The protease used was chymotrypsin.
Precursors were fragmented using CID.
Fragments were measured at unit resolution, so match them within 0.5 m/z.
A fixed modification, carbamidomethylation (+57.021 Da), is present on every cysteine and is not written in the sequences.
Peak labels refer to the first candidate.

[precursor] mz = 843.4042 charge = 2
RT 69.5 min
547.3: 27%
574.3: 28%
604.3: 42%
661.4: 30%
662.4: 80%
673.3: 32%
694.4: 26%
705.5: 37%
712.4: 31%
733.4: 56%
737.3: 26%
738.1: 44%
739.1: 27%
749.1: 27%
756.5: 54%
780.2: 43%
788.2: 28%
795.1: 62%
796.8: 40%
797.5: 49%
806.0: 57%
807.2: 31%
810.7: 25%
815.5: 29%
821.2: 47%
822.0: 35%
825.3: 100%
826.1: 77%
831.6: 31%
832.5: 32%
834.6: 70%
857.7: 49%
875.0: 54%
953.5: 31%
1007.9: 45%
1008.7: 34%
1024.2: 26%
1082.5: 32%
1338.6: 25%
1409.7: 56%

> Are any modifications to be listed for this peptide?
Nope.

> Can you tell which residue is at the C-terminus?
Residue: glycine (G).

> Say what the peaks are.
604.3 (y6) | 673.3 (b6-H2O) | 705.5 (b12^2) | 733.4 (y7) | 737.3 (y13^2) | 749.1 (b13^2) | 806.0 (b14^2) | 815.5 (y8-NH3) | 832.5 (y8) | 834.6 (precursor-H2O^2) | 953.5 (b8) | 1082.5 (b9) | 1338.6 (b11) | 1409.7 (b12)

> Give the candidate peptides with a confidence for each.
IVSEFDYVEKQASNG
Confidence: very strong
Close rivals: none found